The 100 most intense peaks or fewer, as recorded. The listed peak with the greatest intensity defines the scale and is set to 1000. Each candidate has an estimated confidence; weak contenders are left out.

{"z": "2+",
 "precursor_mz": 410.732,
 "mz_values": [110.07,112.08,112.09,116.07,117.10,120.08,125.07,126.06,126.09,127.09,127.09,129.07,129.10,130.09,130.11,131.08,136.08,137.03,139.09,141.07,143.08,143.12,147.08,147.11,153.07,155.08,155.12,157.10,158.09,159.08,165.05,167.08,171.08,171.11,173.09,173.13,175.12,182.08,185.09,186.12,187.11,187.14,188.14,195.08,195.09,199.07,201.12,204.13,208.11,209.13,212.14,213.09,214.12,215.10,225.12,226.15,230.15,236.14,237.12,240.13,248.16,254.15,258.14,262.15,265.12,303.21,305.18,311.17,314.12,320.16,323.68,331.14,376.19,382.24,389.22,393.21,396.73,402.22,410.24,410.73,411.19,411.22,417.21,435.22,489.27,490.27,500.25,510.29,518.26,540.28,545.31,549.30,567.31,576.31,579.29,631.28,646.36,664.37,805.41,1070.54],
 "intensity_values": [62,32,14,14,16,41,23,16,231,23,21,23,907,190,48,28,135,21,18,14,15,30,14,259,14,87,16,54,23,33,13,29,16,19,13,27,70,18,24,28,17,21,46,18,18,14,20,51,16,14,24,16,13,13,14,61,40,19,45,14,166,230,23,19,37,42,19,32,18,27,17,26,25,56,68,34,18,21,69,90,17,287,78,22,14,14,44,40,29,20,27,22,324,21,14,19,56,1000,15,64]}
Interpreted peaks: 147.11 (y1 +K), 567.31 (y4 +YKE), 664.37 (y5 +P), 157.10 (b2 +VG), 254.15 (b3 +P), 417.21 (b4 +Y), 545.31 (b5 +K), 130.09 (y1-NH3), 258.14 (y2-H2O), 549.30 (y4-H2O), 646.36 (y5-H2O), 323.68 (y5-H2O++), 139.09 (b2-H2O), 236.14 (b3-H2O), 129.10 (a2), 226.15 (a3), 389.22 (a4), 402.22 (precursor-NH3++), 410.73 (precursor++), 127.09 (int. GP-CO), 155.08 (int. GP), 518.26 (int. PYKE), 136.08 (imm(Y)), 130.11 (a2 isotope)
Possible identities:
1) VGPYKEK [75%]
2) none of these [25%]

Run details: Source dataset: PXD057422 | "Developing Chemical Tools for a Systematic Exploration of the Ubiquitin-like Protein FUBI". Organism of origin: Homo sapiens. Recorded for this sample: strain: HEK293T; material: cell lysate pulldown; extract: neutravidin affinity pulldown. Proteins were subjected to digestion with trypsin. The instrument was Orbitrap Exploris 480. Fragment m/z values are singly charged equivalents where a charge could be assigned, and as recorded otherwise.